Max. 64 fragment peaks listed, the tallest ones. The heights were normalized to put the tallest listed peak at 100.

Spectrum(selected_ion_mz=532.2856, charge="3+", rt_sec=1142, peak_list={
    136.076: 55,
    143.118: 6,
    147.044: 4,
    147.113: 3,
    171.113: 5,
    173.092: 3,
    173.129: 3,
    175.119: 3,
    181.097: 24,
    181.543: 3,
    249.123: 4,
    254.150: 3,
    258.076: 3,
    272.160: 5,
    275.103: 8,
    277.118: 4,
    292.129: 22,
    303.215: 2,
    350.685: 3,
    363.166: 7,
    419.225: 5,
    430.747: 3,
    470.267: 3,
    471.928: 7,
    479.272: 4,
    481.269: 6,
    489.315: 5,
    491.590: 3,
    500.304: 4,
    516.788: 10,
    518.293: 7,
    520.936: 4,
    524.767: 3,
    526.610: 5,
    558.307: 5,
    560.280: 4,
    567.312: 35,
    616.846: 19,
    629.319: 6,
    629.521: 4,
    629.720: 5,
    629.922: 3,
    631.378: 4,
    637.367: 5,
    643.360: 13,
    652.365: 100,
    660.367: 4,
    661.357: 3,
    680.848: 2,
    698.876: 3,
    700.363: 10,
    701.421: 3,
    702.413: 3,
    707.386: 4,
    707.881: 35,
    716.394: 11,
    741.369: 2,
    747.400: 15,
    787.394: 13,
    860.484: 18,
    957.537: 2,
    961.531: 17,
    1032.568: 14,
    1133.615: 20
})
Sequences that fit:
1. YQAVTATLEEK[+58.0055]RK (75%)
Precursor neutral mass: 1593.835 Da
Peak identities: Imm-Y at 136.076, int(AV-CO) at 143.118, y1 at 147.113, int(AV) at 171.113, int(TA) at 173.092, int(AVT-H2O) at 254.150, int(AVT) at 272.160, b2-NH3 at 275.103, b2 at 292.129, y2 at 303.215, b3 at 363.166, y6²⁺ at 430.747, y7²⁺ at 481.269, y3 at 489.315, y8²⁺ at 516.788, precursor-NH3³⁺ at 526.610, y9-H2O²⁺ at 558.307, y9²⁺ at 567.312, y10²⁺ at 616.846, y11-H2O²⁺ at 643.360, y11²⁺ at 652.365, y12-H2O²⁺ at 707.386, y12-NH3²⁺ at 707.881, y12²⁺ at 716.394, y5 at 747.400, y6 at 860.484, y7 at 961.531, y8 at 1032.568, y9 at 1133.615

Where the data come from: Sample from Homo sapiens. The sample: strain: JVM2; material: nuclear protein extract; genotype: BioID2-SOX11 fusion; treatment: doxycycline 0.1 ug/mL and biotin 50 uM; time: 24 h; extract: streptavidin pull-down of biotinylated proteins. The proteins had been digested by trypsin. The instrument was Orbitrap Fusion Lumos, and the fragmentation method was HCD.